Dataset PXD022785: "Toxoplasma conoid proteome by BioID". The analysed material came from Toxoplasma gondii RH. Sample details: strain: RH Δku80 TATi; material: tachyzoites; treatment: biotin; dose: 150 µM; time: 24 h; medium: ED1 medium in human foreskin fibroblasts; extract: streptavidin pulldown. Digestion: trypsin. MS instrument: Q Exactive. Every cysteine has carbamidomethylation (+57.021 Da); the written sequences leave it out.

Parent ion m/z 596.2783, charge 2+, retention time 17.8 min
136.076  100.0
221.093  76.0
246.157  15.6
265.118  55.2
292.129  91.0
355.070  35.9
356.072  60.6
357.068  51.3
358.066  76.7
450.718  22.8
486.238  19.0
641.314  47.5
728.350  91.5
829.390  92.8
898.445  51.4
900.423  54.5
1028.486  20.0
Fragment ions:
y2 +AR: 246.157
y6: 641.314
y7 +S: 728.350
y8 +T: 829.390
y9 +A: 900.423
y9^2: 450.718
y10^2 +A: 486.238
y11 +G: 1028.486
b2 +YG: 221.093
b3 +A: 292.129
Y immonium: 136.076
Proposed sequence: YGAATSSGNHAR
ID confidence: almost certain, 99%
Modified residues: none | Chemical formula: C48H74N18O18 | Monoisotopic mass: 1190.5428 Da | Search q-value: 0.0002 | From protein: Lysophospholipase, putative (BN1205_033790, B9QG70) | Precursor neutral mass: 1190.542 Da | Order not shown by the fragments: S7-H10, A11-R12